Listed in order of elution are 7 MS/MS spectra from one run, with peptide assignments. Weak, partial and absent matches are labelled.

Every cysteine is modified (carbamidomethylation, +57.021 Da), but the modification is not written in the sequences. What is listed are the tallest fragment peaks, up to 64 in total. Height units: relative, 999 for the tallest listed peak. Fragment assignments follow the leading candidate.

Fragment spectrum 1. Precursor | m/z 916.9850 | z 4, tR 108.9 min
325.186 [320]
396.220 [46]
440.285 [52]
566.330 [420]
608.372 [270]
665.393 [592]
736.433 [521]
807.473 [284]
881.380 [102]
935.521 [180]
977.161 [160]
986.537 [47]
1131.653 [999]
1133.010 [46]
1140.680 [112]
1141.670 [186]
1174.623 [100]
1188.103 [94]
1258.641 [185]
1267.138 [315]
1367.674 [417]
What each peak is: 440.285 y4, 608.372 y6 +PA, 665.393 y7 +G, 736.433 y8 +A, 807.473 y9 +A, 935.521 y10 +Q, 1131.653 y12 +PV, 566.330 y12^2+, 1174.623 b12, 986.537 b20^2+, 1188.103 b25^2+, 1267.138 b27^2+ +SA, 1258.641 b27-NH3^2+, 325.186 PVQ internal, 396.220 APVQ internal
Sequences that fit:
1) ALAATSTEKSTINTGKLNAVSSGGDSAPVQAAGPAPVPK selected as M+1 [fairly high, 90%]
Calculated mass: 3662.9115 Da
Intensity explained: 81%

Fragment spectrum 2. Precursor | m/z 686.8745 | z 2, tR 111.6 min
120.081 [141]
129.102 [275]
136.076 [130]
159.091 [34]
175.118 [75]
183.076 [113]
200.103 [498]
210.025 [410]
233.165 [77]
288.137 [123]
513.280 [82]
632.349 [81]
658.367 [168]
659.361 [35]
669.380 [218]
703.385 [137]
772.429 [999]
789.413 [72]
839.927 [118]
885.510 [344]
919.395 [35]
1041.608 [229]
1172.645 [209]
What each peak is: 175.118 y1 +R, 772.429 y7, 885.510 y8 +I, 1041.608 y10 +GV, 1172.645 y11 +M, 200.103 b2 +AQ, 183.076 b2-NH3, 288.137 MGV internal
Sequences that fit:
1) AQMGVIPAQSTLR selected as M+1 [fairly high, 90%]
Calculated mass: 1370.7340 Da
Intensity explained: 56%

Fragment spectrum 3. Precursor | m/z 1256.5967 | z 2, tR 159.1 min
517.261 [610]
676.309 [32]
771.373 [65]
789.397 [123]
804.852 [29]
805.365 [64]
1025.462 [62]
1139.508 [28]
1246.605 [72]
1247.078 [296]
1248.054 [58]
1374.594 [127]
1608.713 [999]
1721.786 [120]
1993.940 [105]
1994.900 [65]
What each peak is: 1025.462 y10, 1374.594 y13 +GYE, 1608.713 y15 +PH, 804.852 y15^2+, 1721.786 y16 +L, 676.309 b6, 789.397 b7 +L, 771.373 b7-H2O, 1246.605 p-H2O^2+, 1247.078 p-NH3^2+
Sequences that fit:
1) LCGLTMLLPHGYEGQGPEHSSAR selected as M+2 [low, 60%]
2) anything else [low, 40%]

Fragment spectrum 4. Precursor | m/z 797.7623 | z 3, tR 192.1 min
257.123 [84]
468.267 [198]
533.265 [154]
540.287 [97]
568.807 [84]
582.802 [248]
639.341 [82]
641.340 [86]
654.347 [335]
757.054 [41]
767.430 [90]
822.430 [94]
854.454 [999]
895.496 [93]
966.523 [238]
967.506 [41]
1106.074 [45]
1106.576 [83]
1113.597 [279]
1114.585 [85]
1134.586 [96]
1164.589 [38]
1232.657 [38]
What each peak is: 468.267 y4, 654.347 y5 +W, 767.430 y6 +L, 895.496 y7 +Q, 966.523 y8 +A, 1113.597 y9 +F, 533.265 b11^2+, 1164.589 b12 +V, 582.802 b12^2+, 639.341 b13^2+ +I
Sequences that fit:
1) KVTDAVHAEGGVIFAQLWHVGR selected as M+1 [fairly high, 90%]
Calculated mass: 2389.2655 Da
Intensity explained: 48%

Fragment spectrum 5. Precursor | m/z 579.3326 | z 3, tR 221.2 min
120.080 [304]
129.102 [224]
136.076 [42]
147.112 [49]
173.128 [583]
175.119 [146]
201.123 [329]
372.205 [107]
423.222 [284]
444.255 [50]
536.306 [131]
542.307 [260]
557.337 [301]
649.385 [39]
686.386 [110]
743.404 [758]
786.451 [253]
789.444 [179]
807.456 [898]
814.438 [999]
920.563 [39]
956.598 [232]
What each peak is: 147.112 y1 +K, 423.222 y3 +FE, 536.306 y4 +L, 649.385 y5 +L, 807.456 y7 +GT, 789.444 y15^2+, 444.255 b4, 557.337 b5 +L, 686.386 b6 +E, 743.404 b7 +G, 372.205 b7^2+, 814.438 b8 +A, 129.102 y1-H2O, 173.128 IS-CO internal, 201.123 IS internal, 120.080 imm F
Sequences that fit:
1) RISSLEGALGTLLFEK selected as M+2 [high, 99%]
Calculated mass: 1732.9723 Da
Intensity explained: 85%

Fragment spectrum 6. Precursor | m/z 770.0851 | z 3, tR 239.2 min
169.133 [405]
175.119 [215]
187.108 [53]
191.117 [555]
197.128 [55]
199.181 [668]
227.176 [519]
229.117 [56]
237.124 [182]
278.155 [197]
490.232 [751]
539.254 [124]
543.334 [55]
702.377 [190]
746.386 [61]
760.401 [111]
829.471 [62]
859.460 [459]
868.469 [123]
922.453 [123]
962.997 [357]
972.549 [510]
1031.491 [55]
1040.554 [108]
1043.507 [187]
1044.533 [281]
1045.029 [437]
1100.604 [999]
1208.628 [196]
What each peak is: 278.155 y2 +MK, 490.232 y4 +PN[+0.9840], 702.377 y6 +VL, 1208.628 y10, 746.386 b6, 859.460 b7 +I, 972.549 b8 +L, 1100.604 b9 +Q, 169.133 PV-CO internal, 197.128 PV internal, 199.181 IL-CO internal, 227.176 IL internal, 229.117 ID internal
Sequences that fit:
1) TPYRIDILQPVYFVLPN[+0.9840]MK [fairly high, 85%]
2) anything else [very low, 15%]
Calculated mass: 2307.2337 Da
Intensity explained: 63%

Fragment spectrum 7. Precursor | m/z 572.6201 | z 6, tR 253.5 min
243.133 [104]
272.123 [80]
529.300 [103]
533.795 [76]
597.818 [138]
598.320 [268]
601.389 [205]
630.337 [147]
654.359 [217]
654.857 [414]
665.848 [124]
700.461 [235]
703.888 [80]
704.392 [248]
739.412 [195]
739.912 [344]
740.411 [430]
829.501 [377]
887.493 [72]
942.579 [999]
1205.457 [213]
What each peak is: 887.493 y8, 630.337 y12^2+, 665.848 y13^2+ +A, 1205.457 b12
Sequences that fit:
1) YASASHESGDAELIAEAVLNAADSAVMVKPDVAK selected as M+1 [low, 60%]
2) anything else [low, 40%]

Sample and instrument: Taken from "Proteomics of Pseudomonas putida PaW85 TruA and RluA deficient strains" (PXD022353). Sample origin: Pseudomonas putida KT2440. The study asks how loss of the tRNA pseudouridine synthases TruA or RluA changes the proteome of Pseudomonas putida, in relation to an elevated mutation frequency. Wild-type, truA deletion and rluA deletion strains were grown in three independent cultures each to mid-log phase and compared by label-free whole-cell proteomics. The sample: strain: PaW85 (KT2440 isogenic); material: whole cells; genotype: truA deletion; medium: M9 glucose + casamino acids; time: mid-log phase. Enzyme used for proteolysis: trypsin. The mass spectrometer was LTQ Orbitrap XL.